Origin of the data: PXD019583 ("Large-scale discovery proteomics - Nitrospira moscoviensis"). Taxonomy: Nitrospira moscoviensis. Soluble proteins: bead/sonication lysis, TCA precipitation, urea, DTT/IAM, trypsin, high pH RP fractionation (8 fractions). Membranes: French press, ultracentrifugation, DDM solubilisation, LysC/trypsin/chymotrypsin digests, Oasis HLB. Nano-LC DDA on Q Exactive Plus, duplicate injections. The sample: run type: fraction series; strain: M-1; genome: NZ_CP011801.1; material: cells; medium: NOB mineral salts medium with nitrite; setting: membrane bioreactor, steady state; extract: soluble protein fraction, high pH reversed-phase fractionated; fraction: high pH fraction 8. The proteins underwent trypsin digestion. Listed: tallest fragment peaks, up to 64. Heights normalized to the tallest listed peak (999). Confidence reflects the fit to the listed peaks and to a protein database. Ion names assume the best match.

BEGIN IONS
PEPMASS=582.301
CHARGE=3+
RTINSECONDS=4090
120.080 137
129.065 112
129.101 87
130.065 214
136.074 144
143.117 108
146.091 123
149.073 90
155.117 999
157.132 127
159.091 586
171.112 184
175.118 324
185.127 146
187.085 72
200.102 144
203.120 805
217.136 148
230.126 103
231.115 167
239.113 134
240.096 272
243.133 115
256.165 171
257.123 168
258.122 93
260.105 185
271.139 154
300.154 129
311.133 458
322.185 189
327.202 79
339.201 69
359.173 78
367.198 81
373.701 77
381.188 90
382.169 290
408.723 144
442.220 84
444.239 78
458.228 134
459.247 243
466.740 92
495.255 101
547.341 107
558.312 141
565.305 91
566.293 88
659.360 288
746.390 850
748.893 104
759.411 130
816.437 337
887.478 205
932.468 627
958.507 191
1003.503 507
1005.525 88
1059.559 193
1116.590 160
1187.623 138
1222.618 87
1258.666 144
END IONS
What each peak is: {"120.080": "imm(F)", "157.132": "internal-AL-CO", "159.091": "imm(W)", "175.118": "y1+", "185.127": "internal-AL", "200.102": "internal-QA", "203.120": "a2+", "230.126": "y3++", "231.115": "b2+", "256.165": "internal-AAL", "257.123": "internal-QQ", "258.122": "internal-AW", "260.105": "internal-MQ", "271.139": "internal-QAA", "322.185": "y2+", "327.202": "internal-AALA", "359.173": "b3+", "373.701": "y6++", "442.220": "y3-NH3+", "458.228": "y7-NH3++", "459.247": "y3+", "466.740": "y7++", "558.312": "y4+", "659.360": "y5+", "746.390": "y6+", "748.893": "y13-H2O++", "932.468": "y7+", "1003.503": "y8+", "1116.590": "y9+", "1187.623": "y10+", "1258.666": "y11+"}
First choice: VMQQAALAWSTVHFR - high
Modifications: none | Molecular formula: C79H121N23O20S | Intensity explained: 56% | Bonds covered: 13 of 14 | Source protein: DNA mismatch repair protein MutL (mutL, A0A0K2GGW3) | Protein positions: 179-193 | Organism: Nitrospira moscoviensis | Measured neutral mass: 1743.881 Da | Order taken from the database: V1-M2